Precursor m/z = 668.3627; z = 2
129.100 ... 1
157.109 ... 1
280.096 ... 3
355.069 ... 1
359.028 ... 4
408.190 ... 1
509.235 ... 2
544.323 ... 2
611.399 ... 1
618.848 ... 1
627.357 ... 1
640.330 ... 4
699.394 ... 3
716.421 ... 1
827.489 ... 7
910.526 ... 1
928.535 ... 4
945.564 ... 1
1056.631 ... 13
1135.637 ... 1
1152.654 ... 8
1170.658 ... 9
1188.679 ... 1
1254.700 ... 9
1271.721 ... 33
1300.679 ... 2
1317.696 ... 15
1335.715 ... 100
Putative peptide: RPFNALKTKNM[Oxidation] - near certain, 99%
Mods: oxidation on M11
Monoisotopic mass: 1334.7129 Da
Precursor error: -1.5 ppm
Bond coverage: 4 of 10
From protein: DNA replication licensing factor MCM4 (MCM4, P33991)
Taxon: Homo sapiens
Neutral mass: 1334.711 Da
Order taken from the database: R1-L6, N10-M11
Fragment annotation: {"precursor": 1335.72, "b9": 1056.63, "b10-H2O": 1152.65, "b7": 827.49, "b8": 928.54, "y2": 280.10, "b6": 699.39, "y4": 509.24, "b8-H2O": 910.53, "y3": 408.19}

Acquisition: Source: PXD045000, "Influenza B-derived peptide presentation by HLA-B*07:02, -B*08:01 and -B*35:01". Source organism: Homo sapiens. Recorded for this sample: strain: C1R.B*07:02; material: B-lymphoblastoid cells; genotype: transfected with HLA-B*07:02; treatment: uninfected; extract: HLA class I peptides immunopurified with W6/32 antibody; fraction: pool 3. Sample preparation did not include digestion with a protease. Instrument = Q Exactive.